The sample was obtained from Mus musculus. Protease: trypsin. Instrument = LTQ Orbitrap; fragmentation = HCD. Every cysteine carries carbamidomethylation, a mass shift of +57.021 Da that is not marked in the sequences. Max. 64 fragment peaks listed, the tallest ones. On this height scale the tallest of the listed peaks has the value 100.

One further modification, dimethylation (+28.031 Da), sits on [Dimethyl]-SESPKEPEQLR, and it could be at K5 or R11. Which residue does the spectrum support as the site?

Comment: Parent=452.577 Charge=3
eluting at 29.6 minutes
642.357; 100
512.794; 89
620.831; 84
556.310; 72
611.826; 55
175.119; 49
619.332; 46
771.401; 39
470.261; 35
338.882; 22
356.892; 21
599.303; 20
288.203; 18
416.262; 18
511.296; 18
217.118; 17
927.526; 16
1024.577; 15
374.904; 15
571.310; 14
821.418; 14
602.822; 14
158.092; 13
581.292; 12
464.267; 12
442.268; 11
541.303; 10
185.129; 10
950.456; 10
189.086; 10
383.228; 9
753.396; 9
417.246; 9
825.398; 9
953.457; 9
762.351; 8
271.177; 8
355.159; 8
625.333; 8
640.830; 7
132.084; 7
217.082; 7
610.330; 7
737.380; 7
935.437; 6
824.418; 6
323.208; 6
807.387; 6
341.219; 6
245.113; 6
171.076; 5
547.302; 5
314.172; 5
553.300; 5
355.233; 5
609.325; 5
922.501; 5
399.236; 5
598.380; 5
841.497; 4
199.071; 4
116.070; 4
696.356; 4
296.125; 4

Looking at y_1 at 175.119, y_5 at 642.357 and y_6 at 771.401, the match is with K5, not with R11. The residue carrying it is K5: [Dimethyl]-SESPK[Dimethyl]EPEQLR.

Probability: 0.90
Ions assigned: 175.119: y_1, 288.203: y_2, 416.262: y_3, 642.357: y_5, 771.401: y_6, 927.526: y_7, 464.267: y_7^2, 1024.577: y_8, 512.794: y_8^2, 556.310: y_9^2, 620.831: y_10^2, 116.070: b_1, 245.113: b_2, 158.092: y_1-17, 271.177: y_2-17, 399.236: y_3-17, 625.333: y_5-17, 753.396: y_6-18, 547.302: y_9-18^2, 611.826: y_10-18^2, 696.356: b_6-18, 217.118: a_2, 189.086: int ES-28, 199.071: int ES-18, 217.082: int ES, 323.208: int SPK[Dimethyl]-18, 341.219: int SPK[Dimethyl], 355.159: int PEQ, 383.228: int PK[Dimethyl]E, 470.261: int ESPK[Dimethyl], 609.325: int PK[Dimethyl]EPE, 737.380: int PK[Dimethyl]EPEQ